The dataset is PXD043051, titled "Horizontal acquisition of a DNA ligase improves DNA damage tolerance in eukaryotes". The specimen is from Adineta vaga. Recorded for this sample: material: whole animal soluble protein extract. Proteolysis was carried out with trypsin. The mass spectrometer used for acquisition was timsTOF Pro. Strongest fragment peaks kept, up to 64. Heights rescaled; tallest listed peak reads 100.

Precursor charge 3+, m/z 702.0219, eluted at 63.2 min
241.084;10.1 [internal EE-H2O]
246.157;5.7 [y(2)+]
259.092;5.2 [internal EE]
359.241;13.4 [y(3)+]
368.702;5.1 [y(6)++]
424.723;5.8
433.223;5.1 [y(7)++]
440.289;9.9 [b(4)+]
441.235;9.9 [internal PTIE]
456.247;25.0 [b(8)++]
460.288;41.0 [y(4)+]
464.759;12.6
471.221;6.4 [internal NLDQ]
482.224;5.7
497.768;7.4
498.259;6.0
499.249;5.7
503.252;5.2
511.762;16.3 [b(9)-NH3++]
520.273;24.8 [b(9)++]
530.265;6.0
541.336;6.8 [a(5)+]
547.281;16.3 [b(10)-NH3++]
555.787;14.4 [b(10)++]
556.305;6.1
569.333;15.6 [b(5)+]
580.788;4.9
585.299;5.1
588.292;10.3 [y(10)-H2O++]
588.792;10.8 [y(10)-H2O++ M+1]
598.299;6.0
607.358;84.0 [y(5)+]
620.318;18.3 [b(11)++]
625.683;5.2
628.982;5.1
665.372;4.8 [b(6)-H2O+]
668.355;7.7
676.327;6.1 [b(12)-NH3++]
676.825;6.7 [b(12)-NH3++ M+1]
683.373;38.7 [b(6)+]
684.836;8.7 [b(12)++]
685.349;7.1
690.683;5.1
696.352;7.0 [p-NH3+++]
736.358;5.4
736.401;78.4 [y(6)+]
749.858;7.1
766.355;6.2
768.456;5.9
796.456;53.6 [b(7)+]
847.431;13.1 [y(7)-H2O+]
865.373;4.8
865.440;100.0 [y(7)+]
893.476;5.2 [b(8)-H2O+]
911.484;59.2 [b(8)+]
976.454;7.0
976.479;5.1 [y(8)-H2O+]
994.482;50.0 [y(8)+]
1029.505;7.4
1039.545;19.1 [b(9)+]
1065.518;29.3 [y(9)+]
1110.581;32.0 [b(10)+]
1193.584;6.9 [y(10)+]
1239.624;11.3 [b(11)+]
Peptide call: KPTIENLDQAEEEFTLAR
Certainty: 99%
Mass error: -2.2 ppm
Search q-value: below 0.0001
Residues whose order the peaks leave open: K1-I4, A17-R18